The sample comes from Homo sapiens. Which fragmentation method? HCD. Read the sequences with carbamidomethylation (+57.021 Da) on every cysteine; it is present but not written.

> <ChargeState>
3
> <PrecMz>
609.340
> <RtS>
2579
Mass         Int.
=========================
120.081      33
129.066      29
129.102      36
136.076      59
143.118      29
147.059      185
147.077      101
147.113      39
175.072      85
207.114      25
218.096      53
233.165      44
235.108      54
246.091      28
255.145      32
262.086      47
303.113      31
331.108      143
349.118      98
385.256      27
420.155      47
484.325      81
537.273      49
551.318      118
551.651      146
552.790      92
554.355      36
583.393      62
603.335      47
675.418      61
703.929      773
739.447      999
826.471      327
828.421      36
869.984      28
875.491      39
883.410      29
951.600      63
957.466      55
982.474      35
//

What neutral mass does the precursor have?
The m/z less the proton mass (1.00728), all multiplied by 3, is 1824.998 Da.

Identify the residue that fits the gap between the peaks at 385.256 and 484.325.
Gap of 99.069 observed, consistent with residue mass 99.068 for valine (V).

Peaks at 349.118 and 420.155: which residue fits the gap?
The gap is 71.037, which matches alanine (A), residue mass 71.037.

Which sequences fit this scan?
(+43.01)-SSMAGELRPASLVVLPR (0.99)

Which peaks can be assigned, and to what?
385.256 (y3 +LPR), 484.325 (y4 +V), 583.393 (y5 +V), 951.600 (y9), 554.355 (y10^2+ +R), 675.418 (y12^2+ +EL), 703.929 (y13^2+ +G), 739.447 (y14^2+ +A), 349.118 (b3 +(+43.01)-SSM), 420.155 (b4 +A), 255.145 (y2-NH3), 331.108 (b3-H2O), 603.335 (parent-H2O^3+), 129.066 (int AG)

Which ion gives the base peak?
The signal at m/z 739.447 is annotated y14^2+: the last 14 residues (AGELRPASLVVLPR), charge 2+.

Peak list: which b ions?
b3 and b4.